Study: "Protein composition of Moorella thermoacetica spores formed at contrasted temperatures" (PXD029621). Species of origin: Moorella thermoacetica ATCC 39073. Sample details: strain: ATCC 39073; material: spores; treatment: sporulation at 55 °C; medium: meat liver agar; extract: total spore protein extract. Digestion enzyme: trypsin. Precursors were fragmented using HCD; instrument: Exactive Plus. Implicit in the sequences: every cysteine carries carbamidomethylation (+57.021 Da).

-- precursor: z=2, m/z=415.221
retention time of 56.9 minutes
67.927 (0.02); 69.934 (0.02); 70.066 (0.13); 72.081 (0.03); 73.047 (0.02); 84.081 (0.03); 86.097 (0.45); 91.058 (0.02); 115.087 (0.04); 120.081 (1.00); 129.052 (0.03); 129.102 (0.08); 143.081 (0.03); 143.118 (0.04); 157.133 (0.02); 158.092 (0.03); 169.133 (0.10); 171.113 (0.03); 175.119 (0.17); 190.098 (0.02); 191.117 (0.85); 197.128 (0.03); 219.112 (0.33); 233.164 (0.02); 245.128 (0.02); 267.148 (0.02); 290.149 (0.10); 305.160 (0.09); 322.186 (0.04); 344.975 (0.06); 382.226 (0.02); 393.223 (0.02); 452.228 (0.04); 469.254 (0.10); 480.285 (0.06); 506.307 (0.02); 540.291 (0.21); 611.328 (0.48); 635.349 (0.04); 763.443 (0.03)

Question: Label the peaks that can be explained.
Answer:
y1: 175.119
y2: 322.186
y3: 469.254
y4: 540.291
y5: 611.328
b2: 219.112
b3: 290.149
y1-NH3: 158.092
y2-NH3: 305.160
y3-NH3: 452.228
a2: 191.117
internal AA-CO: 115.087
internal AA: 143.081
immonium F: 120.081

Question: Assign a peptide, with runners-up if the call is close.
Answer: AFAAFFR
ID confidence: very high, 99%
Likely interfering peptide: LGLPVKEIFAR/3 at m/z 414.92, with b2 171.113, y3 393.223, y4 506.307, y5 635.349, y6 763.443